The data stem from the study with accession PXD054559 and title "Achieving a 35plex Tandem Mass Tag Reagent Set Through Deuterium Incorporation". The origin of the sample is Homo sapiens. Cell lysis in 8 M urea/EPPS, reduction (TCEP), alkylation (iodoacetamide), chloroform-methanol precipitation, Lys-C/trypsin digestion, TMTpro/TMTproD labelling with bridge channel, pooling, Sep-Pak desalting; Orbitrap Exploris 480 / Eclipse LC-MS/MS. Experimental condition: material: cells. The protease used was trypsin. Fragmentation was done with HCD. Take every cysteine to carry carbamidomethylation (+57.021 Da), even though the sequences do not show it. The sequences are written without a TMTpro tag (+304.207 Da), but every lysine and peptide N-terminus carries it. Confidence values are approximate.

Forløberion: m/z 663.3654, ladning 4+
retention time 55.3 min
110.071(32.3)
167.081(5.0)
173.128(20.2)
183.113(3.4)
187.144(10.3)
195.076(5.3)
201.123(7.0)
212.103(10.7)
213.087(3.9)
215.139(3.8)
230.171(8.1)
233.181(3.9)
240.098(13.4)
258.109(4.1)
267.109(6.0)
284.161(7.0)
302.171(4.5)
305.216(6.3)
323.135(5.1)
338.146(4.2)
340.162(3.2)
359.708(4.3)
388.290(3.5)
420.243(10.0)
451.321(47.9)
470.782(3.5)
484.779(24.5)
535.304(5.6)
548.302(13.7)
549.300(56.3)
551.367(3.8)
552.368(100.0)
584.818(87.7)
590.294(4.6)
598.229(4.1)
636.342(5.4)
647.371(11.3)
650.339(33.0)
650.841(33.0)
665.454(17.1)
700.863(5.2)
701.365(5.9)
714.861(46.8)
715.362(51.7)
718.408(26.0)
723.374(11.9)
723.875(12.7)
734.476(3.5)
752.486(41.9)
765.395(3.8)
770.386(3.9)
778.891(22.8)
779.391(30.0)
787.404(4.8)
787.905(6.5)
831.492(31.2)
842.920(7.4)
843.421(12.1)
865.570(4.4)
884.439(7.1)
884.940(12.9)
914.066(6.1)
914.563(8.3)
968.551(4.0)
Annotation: 110.071 -> immonium H | 173.128 -> internal IS-CO | 183.113 -> internal IS-H2O | 187.144 -> internal TI-CO | 201.123 -> internal IS | 215.139 -> internal TI | 240.098 -> internal EQ-H2O | 258.109 -> internal EQ | 267.109 -> internal HE | 284.161 -> internal TIS-H2O | 302.171 -> internal TIS | 305.216 -> cleaved tag | 338.146 -> internal HEA | 420.243 -> b1 | 451.321 -> y1 | 484.779 -> b6++ | 548.302 -> b2 | 549.300 -> b7++ | 552.368 -> y2 | 584.818 -> b8++ | 647.371 -> b3 | 650.339 -> b9++ | 650.841 -> b9++ isotope | 665.454 -> y3 | 714.861 -> b10++ | 715.362 -> b10++ isotope | 718.408 -> b4 | 734.476 -> y4-H2O | 752.486 -> y4 | 778.891 -> b11++ | 779.391 -> b11++ isotope | 831.492 -> b5 | 842.920 -> b12++ | 843.421 -> b12++ isotope | 865.570 -> y5 | 884.439 -> b13-H2O++ | 884.940 -> b13-H2O++ isotope | 968.551 -> b6
Best hit: DQVAIHEAMEQQTISITK
Probability: 99%
Monoisotopic mass: 2649.4293 Da
Precursor error: +1.2 ppm
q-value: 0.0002
Organism: Homo sapiens
Order not shown by the fragments: none